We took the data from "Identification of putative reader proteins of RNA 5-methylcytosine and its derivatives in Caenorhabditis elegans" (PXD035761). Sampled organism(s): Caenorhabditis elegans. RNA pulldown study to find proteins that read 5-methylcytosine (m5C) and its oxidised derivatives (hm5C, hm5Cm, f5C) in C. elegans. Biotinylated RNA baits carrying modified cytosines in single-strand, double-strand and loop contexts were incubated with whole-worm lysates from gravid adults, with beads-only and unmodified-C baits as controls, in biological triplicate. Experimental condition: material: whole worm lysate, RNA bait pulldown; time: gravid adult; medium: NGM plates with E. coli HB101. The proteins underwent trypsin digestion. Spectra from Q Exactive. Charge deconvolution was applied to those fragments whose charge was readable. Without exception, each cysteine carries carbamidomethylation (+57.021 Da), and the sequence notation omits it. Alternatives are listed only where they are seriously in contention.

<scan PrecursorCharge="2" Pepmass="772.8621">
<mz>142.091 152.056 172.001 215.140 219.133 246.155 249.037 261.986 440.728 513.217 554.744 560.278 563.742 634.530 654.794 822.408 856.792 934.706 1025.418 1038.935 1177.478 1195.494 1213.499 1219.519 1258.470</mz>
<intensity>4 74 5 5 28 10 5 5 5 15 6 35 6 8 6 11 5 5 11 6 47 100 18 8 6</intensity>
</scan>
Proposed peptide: VGCHHGTFETSLTV (90%)
PTMs: only the fixed ones | Elemental formula: C66H101N19O22S | Intensity explained: 45% | Backbone bonds with an ion: 4 of 13 | Species: Caenorhabditis elegans | Stretches of unproven order: V1-E9, T13-V14
Annotation: 219.133 [y2]; 1025.418 [b9]; 513.217 [b9++]; 563.742 [b10++]; 1213.499 [b11]; 554.744 [b10-H2O++]; 1195.494 [b11-H2O]; 654.794 [b12-H2O++]; 215.140 [internal LT]